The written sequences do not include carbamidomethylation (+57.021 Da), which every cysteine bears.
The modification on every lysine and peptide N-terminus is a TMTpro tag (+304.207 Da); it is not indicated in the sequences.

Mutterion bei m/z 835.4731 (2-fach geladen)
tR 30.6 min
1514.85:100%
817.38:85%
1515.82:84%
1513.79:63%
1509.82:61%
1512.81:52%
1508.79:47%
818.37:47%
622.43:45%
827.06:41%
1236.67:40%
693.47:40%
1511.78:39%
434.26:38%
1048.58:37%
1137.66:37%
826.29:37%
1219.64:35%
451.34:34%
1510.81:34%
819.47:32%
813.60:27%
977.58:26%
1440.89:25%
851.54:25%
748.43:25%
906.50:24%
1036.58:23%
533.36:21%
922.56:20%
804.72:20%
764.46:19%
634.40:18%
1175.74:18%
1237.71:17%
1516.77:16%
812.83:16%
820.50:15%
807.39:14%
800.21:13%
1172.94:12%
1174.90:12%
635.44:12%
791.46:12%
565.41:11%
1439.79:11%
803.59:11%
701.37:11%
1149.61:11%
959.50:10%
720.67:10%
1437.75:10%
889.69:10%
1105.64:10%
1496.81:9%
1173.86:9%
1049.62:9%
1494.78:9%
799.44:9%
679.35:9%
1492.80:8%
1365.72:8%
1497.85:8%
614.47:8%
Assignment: EVTNASAAGNK 99%
PTMs: only the fixed ones
Elemental formula: C58[13C]14H122N16[15N]4O24
Monoisotopic mass: 1668.9292 Da
Precursor error: +1.5 ppm
Explained intensity: 37%
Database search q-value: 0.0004
Protein's organism: Homo sapiens
Observed mass: 1668.932 Da
Order not shown by the fragments: none
Fragment assignments:
* 434.26 = b1
* 451.34 = y1
* 533.36 = b2
* 565.41 = y2
* 622.43 = y3
* 634.40 = b3
* 693.47 = y4
* 748.43 = b4
* 764.46 = y5
* 791.46 = a5
* 826.29 = parent-18^2+
* 851.54 = y6
* 906.50 = b6
* 922.56 = y7
* 959.50 = b7-18
* 977.58 = b7
* 1036.58 = y8
* 1048.58 = b8
* 1049.62 = b8 iso1
* 1105.64 = b9
* 1137.66 = y9
* 1219.64 = b10
* 1236.67 = y10
* 1237.71 = y10 iso1

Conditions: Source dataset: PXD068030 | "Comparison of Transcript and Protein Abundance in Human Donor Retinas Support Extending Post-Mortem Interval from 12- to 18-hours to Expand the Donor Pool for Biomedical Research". This one is from Homo sapiens. Digestion was done with trypsin. Spectra were recorded on Orbitrap Eclipse using CID fragmentation. Fragment tolerance: 0.5 m/z.